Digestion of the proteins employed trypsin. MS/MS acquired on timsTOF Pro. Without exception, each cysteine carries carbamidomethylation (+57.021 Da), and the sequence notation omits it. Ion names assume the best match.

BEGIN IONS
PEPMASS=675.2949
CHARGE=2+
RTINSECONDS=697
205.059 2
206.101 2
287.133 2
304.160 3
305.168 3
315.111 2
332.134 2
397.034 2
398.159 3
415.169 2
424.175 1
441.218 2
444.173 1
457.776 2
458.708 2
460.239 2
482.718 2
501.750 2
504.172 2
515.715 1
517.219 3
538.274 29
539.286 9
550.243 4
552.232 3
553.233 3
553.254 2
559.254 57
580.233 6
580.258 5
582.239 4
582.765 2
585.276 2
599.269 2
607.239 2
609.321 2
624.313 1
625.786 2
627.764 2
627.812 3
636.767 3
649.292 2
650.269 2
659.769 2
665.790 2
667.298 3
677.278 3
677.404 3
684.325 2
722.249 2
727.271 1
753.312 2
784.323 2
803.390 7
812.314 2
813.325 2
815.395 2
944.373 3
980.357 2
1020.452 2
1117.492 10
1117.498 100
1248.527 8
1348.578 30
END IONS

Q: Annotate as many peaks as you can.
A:
304.160  y2+ +ER
441.218  y3+ +H
538.274  y4+ +P
803.390  y6+ +QH
1020.452  y8+ +GC
1117.498  y9+ +P
559.254  y9++
1248.527  y10+ +M
812.314  b7+
287.133  y2-NH3+
550.243  y9-H2O++
784.323  a7+
315.111  internal PGC
580.233  internal PGCQH
677.278  internal PGCQHP

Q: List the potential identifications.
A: TMPGCQHPHER (confident)

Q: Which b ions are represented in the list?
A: b7.

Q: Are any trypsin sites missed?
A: The peptide contains none.

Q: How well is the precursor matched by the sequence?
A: A theoretical m/z of 675.2955 puts the error at -0.9 ppm.

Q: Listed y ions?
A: y2, y3, y4, y6, y8, y9 and y10.